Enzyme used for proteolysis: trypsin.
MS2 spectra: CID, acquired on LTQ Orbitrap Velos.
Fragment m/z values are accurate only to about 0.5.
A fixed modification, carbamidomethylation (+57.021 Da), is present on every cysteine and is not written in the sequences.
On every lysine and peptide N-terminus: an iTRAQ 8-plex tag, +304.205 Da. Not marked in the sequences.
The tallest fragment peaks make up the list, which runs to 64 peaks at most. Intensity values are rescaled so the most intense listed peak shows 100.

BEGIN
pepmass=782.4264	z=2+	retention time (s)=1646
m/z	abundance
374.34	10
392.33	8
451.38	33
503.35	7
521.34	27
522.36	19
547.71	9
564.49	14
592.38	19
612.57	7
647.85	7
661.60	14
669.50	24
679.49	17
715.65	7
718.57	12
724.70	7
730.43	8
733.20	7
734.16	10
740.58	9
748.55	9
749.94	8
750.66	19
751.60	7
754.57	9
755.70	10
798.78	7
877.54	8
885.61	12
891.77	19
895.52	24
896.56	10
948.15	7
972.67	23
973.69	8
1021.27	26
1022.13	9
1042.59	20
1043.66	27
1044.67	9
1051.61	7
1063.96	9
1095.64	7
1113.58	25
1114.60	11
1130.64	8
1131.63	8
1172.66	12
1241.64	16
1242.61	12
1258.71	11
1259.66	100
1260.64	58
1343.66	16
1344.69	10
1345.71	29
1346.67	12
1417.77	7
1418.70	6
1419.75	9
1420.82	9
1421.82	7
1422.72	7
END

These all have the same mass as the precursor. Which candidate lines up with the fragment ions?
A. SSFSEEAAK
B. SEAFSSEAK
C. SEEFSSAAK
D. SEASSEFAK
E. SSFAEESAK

D
b and y ions with a match: 6 for A, 10 for B, 8 for C, 15 for D and 6 for E.

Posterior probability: 0.99
Assigned peaks:
- y1+, 451.38
- y3+, 669.50
- y5+, 885.61
- y6+, 972.67
- y7+, 1043.66
- y8+, 1172.66
- b1+, 392.33
- b2+, 521.34
- b3+, 592.38
- b4+, 679.49
- b6+, 895.52
- b7+, 1042.59
- b8+, 1113.58
- b2-H2O+, 503.35
- b6-H2O+, 877.54
- b8-H2O+, 1095.64
- a3+, 564.49
- b6+ M+1, 896.56
- y6+ M+1, 973.69
- y7+ M+1, 1044.67
- b8+ M+1, 1114.60